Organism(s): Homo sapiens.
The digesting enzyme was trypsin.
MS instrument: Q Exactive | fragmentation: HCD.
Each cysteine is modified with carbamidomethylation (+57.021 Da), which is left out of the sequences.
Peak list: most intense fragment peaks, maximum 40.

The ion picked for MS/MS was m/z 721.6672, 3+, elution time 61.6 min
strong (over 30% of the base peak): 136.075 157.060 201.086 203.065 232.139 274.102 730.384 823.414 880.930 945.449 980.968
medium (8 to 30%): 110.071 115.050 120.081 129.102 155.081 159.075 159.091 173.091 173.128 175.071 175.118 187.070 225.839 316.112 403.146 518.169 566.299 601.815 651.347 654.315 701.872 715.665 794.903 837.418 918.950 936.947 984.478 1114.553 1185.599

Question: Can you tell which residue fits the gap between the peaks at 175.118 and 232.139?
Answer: The spacing comes out at 57.021. That corresponds to glycine (G), residue mass 57.021.

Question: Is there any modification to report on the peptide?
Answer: No, none.

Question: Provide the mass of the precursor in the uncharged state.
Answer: Multiplying (m/z − 1.00728) by 3 gives a neutral mass of 2161.980 Da.

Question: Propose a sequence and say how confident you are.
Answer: SDAEDGEGTVASWELRVEGR
Estimated probability: 99%

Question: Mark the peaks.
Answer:
y1 175.118
y2 232.139
y9++ 566.299
y10++ 601.815
y11++ 651.347
y12++ 701.872
y13++ 730.384
y14++ 794.903
y15++ 823.414
y16++ 880.930
y17++ 945.449
y18++ 980.968
y18+++ 654.315
b2 203.065
b3 274.102
b4 403.146
b5 518.169
y9-NH3 1114.553
y10-NH3 1185.599
a2 175.071
parent-H2O+++ 715.665
internal-GT 159.075
internal-AE-CO 173.091
internal-DA 187.070
internal-AE 201.086
internal-DAE 316.112
immonium W 159.091